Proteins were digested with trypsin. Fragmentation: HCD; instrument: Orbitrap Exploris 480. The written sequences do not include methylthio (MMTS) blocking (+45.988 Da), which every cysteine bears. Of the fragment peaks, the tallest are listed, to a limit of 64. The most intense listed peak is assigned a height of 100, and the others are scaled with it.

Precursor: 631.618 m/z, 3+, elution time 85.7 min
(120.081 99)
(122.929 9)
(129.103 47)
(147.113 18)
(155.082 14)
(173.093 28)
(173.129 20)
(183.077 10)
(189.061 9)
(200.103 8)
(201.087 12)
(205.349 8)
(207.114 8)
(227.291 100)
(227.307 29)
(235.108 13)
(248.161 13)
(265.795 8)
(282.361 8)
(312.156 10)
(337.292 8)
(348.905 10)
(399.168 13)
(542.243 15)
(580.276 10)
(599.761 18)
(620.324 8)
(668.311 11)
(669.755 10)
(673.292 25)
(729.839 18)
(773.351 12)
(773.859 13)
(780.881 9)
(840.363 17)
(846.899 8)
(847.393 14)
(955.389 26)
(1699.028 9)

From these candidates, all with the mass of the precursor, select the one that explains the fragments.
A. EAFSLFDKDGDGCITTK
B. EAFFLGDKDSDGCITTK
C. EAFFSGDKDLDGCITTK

A
Matches among the b and y ions: 11 for A, 6 for B and 6 for C.

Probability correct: 99%
Fragment matches: immonium F = 120.081, y1-H2O = 129.103, y1 = 147.113, a2 = 173.093, b2-H2O = 183.077, b2 = 201.087, FS-CO internal = 207.114, FS internal = 235.108, y2 = 248.161, y10++ = 542.243, y11++ = 599.761, y6 = 668.311, y12++ = 673.292, y13++ = 729.839, y14++ = 773.351, y14++ iso1 = 773.859, y8 = 840.363, y9 = 955.389